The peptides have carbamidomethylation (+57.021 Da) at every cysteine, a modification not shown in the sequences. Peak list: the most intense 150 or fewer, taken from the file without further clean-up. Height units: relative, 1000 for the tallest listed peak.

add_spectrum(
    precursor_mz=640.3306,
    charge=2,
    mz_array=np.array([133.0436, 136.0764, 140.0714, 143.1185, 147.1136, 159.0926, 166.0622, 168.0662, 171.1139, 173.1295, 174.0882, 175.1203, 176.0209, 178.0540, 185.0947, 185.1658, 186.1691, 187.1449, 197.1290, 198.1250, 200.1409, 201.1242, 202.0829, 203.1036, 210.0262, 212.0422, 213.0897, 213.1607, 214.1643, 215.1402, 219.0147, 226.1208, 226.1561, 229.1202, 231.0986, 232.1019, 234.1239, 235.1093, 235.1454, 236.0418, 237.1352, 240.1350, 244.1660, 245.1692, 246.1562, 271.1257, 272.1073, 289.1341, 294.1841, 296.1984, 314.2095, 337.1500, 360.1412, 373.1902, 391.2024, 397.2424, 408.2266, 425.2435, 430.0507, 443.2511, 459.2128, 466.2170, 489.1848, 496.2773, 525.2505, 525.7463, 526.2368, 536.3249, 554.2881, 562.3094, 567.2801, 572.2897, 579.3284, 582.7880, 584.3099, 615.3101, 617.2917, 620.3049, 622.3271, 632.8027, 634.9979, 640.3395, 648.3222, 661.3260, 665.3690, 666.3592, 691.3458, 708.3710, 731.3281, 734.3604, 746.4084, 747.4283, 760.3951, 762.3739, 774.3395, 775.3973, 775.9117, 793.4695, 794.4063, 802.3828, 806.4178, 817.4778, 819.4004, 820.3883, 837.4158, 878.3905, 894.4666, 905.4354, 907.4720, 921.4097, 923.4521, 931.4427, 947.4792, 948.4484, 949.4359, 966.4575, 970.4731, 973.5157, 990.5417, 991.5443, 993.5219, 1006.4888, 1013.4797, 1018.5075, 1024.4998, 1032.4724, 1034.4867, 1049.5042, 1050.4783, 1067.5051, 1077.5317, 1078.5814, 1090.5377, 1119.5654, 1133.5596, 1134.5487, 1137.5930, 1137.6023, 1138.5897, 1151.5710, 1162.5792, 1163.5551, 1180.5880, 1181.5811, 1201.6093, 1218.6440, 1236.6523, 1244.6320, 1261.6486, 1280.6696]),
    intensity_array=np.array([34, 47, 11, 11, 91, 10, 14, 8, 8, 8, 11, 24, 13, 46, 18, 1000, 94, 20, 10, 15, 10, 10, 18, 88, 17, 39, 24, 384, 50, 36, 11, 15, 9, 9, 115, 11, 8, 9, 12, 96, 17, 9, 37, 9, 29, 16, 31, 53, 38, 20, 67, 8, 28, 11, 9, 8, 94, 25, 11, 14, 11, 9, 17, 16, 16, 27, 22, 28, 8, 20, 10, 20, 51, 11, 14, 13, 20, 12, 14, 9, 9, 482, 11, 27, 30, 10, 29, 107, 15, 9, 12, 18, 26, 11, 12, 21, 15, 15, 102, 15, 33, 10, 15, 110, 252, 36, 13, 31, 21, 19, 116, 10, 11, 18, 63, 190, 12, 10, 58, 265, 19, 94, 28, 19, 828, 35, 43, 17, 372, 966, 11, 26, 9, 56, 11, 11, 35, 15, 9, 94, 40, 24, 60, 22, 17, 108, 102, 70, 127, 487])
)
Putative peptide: VICFVGDKDAR
Confidence: 0.85
Competing matches: another sequence or form, 0.15
Modified residues: only the fixed ones
Chemical formula: C55H90N16O17S
Explained intensity: 35%
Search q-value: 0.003
Protein: SWI/SNF-related matrix-associated actin-dependent regulator of chromatin subfamily A member 1 (SMARCA1, P28370)
Position in protein: 260-270
Species: Homo sapiens
Observed mass: 1278.647 Da
Fragment ions: 175.1203 is y1, 246.1562 is y2, 661.3260 is y6, 760.3951 is y7, 907.4720 is y8, 1067.5051 is y9, 1180.5880 is y10, 213.1607 is b2, 373.1902 is b3, 1034.4867 is b9, 1049.5042 is y9-H2O, 1050.4783 is y9-NH3, 525.2505 is y9-H2O++, 525.7463 is y9-NH3++, 1162.5792 is y10-H2O, 1163.5551 is y10-NH3, 185.1658 is a2, 133.0436 is immonium C(cam), 186.1691 is a2 isotope, 214.1643 is b2 isotope, 1181.5811 is y10 isotope

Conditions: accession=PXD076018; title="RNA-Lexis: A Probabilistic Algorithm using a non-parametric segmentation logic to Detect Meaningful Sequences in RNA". Organism(s): Homo sapiens. Enzyme: trypsin. The peptides were measured on Orbitrap Exploris 480. Multiply charged fragments may be listed at their singly charged m/z, since the data were charge-deconvoluted.